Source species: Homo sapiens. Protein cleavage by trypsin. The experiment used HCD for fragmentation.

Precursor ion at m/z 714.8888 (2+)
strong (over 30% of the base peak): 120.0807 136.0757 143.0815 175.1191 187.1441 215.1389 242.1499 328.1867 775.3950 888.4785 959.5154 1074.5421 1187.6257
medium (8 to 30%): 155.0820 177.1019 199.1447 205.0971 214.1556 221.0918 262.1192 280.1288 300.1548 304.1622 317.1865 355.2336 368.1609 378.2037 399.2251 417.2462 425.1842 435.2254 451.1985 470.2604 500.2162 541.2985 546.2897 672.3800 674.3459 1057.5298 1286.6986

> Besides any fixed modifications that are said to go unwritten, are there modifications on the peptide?
Yes, namely carbamylation on the N-terminus.

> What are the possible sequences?
[Carbamyl]-VVLDAITQELER
Chance of being right: 0.99

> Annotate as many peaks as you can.
ion	m/z
b1+	143.0815
y1+	175.1191
internal-IT-CO	187.1441
a2+	214.1556
internal-IT	215.1389
b2+	242.1499
internal-LDA	300.1548
y2+	304.1622
internal-VLD	328.1867
b3+	355.2336
internal-VLDA	399.2251
y3+	417.2462
b4+	470.2604
b5+	541.2985
y4+	546.2897
y5+	674.3459
y6+	775.3950
y7+	888.4785
y8+	959.5154
y9+	1074.5421
y10+	1187.6257
y11+	1286.6986

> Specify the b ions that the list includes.
b1, b2, b3, b4 and b5.